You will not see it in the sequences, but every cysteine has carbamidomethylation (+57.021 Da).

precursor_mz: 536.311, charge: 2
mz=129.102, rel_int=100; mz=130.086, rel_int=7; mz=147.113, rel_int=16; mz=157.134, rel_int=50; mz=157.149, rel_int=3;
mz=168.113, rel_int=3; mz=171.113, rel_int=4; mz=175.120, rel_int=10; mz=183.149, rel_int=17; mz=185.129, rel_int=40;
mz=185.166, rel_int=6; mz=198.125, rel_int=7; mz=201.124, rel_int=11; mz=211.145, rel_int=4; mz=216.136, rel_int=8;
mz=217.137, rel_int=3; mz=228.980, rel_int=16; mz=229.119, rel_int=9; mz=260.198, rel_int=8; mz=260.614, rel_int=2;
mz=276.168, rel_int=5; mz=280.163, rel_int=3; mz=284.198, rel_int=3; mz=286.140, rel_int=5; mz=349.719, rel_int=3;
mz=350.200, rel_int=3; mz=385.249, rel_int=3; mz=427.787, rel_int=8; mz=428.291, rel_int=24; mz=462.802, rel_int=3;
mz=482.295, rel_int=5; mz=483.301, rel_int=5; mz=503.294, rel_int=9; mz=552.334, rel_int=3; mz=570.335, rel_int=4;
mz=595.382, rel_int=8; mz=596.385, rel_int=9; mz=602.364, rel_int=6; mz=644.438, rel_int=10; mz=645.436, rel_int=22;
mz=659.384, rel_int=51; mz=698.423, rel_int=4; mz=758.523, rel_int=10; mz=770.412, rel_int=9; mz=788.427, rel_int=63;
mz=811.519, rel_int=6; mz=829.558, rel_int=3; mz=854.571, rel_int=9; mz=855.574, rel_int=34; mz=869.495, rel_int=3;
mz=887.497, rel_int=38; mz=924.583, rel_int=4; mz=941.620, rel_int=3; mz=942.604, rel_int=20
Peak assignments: y1 +R at 175.120 | y2 +T at 276.168 | y4 +NL at 503.294 | y5 +V at 602.364 | y6 +G at 659.384 | y7 +E at 788.427 | y8 +V at 887.497 | b2 +AL at 185.129 | b3 +V at 284.198 | y7-H2O at 770.412 | y8-H2O at 869.495 | a2 at 157.134 | int(VEG) at 286.140
Sequence: ALVEGVNLTR
Confidence: 0.99
Competing matches: none
Modified residues: none
Calculated monoisotopic mass: 1070.6084 Da
Backbone bonds with an ion: 7 of 9
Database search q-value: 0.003
Neutral mass: 1070.607 Da
Peptide ends: one end was not made by the enzyme

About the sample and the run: Recorded for this sample: organism: Metallosphaera javensis; material: whole cells; treatment: none (host monoculture). Enzyme used for proteolysis: trypsin. Note that the data were acquired on Orbitrap Exploris 480 with HCD fragmentation.